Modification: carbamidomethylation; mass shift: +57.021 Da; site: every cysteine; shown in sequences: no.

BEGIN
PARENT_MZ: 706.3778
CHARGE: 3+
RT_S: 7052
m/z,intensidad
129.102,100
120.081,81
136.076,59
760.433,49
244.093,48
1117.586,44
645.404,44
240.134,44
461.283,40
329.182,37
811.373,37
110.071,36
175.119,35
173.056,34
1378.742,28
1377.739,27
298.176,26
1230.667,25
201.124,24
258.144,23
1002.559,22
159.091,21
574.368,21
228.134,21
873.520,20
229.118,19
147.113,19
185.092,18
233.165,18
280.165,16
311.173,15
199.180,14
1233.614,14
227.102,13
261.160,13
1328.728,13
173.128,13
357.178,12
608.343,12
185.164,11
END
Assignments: 175.119 [y1]; 461.283 [y4]; 574.368 [y5]; 645.404 [y6]; 760.433 [y7]; 873.520 [y8]; 1002.559 [y9]; 1117.586 [y10]; 1230.667 [y11]; 1377.739 [y12]; 280.165 [int. PSI-H2O]; 298.176 [int. PSI]; 357.178 [int. DAIG]; 120.081 [Imm-F]; 1378.742 [y12 M+1]
Match: EEAPSIIFIDELDAIGTKR
Chance of being right: 99%
Modifications: none | Molecular formula: C94H153N23O32 | Explained intensity: 42% | Cleavages seen: 10 of 18 | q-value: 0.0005 | Protein: AAA+ ATPase domain-containing protein (Psmc3, Q3UD94) | Location: 280-298 | Taxon: Mus musculus | Measured neutral mass: 2116.112 Da | Residues the ladder does not order: E1-I7, G16-K18

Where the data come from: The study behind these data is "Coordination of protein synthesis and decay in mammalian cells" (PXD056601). Source species: Mus musculus. The digesting enzyme was trypsin. Instrument and fragmentation method: Orbitrap Exploris 480, HCD.